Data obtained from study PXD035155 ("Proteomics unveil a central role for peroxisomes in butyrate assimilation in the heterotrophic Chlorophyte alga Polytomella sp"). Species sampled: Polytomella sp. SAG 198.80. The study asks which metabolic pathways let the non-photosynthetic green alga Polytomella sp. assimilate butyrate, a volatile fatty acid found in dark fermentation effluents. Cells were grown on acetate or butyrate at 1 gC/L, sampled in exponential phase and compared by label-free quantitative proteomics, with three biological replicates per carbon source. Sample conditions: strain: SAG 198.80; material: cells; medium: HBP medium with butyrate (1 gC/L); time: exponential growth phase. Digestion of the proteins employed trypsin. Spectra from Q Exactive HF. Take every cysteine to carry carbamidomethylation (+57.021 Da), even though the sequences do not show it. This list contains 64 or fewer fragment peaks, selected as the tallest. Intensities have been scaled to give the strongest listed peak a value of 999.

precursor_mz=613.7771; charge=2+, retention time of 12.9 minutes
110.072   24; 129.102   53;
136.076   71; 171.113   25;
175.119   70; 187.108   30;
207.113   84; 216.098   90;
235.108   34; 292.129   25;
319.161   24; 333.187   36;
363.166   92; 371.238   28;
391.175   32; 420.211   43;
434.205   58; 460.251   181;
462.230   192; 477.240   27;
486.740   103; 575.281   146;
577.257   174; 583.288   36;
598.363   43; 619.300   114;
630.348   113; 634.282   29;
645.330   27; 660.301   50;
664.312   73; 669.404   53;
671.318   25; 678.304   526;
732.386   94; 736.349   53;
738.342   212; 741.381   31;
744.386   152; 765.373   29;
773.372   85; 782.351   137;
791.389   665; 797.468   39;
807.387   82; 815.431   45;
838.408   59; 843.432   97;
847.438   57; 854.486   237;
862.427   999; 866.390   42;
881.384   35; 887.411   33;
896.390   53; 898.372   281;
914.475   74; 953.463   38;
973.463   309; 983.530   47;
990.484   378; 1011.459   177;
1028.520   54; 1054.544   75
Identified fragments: 175.12: y1 | 460.25: y4 | 575.28: y5 | 738.34: y6 | 898.37: y7 | 1011.46: y8 | 216.10: b2 | 136.08: imm. Y
Peptide: TNLCYN(+0.98)AVDR
Probability correct: 0.99
Bonds covered: 6 of 9
Measured neutral mass: 1225.540 Da
Stretches of unproven order: T1-N2, A7-D9